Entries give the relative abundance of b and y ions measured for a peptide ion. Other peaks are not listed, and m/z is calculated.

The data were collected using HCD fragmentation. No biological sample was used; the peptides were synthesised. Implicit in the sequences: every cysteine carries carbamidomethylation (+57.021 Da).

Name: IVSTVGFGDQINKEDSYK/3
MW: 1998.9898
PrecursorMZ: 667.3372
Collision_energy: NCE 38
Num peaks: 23
147.113 65 y(1)
199.108 7 y(3)^2
213.160 100 b(2)
300.192 9 b(3)
310.176 29 y(2)
397.208 47 y(3)
512.235 35 y(4)
562.783 8 y(9)^2
620.296 9 y(10)^2
641.278 27 y(5)
648.807 24 y(11)^2
722.341 19 y(12)^2
750.852 47 y(13)^2
769.373 34 y(6)
800.386 12 y(14)^2
883.416 58 y(7)
894.426 11 y(16)^2
996.500 30 y(8)
1124.558 15 y(9)
1239.585 9 y(10)
1296.607 32 y(11)
1443.675 8 y(12)
1500.697 19 y(13)

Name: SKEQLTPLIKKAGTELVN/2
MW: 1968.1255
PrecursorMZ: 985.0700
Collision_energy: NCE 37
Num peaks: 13
133.061 30 y(1)
216.134 100 b(2)
232.129 18 y(2)
345.177 81 b(3)
473.235 43 b(4)
586.320 26 b(5)
687.367 21 b(6)
831.457 34 y(8)
897.504 8 b(8)
919.043 11 b(17)^2
959.552 30 y(9)
1010.588 13 b(9)
1282.773 40 y(12)

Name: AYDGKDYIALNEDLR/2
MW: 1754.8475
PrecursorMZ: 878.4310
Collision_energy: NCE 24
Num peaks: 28
175.119 9 y(1)
235.108 9 b(2)
288.203 77 y(2)
350.135 9 b(3)
403.230 9 y(3)
407.156 8 b(4)
532.273 7 y(4)
535.251 16 b(5)
646.315 31 y(5)
650.278 27 b(6)
675.357 12 y(11)^2
703.867 59 y(12)^2
759.400 33 y(6)
761.381 45 y(13)^2
813.341 24 b(7)
830.437 100 y(7)
842.912 13 y(14)^2
926.425 40 b(8)
943.521 49 y(8)
997.463 13 b(9)
1106.584 42 y(9)
1110.547 14 b(10)
1221.611 79 y(10)
1224.589 4 b(11)
1349.706 5 y(11)
1406.727 5 y(12)
1468.659 20 b(13)
1521.754 5 y(13)

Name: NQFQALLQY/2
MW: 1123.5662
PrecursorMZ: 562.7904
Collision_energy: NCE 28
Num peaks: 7
182.081 100 y(1)
310.140 13 y(2)
390.177 4 b(3)
518.236 5 b(4)
589.273 13 b(5)
702.357 31 b(6)
815.441 13 b(7)

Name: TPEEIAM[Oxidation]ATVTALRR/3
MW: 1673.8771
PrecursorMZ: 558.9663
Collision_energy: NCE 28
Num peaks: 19
175.119 11 y(1)
199.108 31 b(2)
308.698 2 y(5)^2
328.150 12 b(3)
331.220 1 y(2)
358.232 1 y(6)^2
408.756 2 y(7)^2
444.275 7 y(8)^2
457.193 14 b(4)
517.792 14 y(9)^2
553.311 98 y(10)^2
570.277 7 b(5)
609.853 54 y(11)^2
616.389 2 y(5)
641.314 2 b(6)
674.374 68 y(12)^2
738.896 100 y(13)^2
750.890 2 b(14)^2
787.422 20 y(14)^2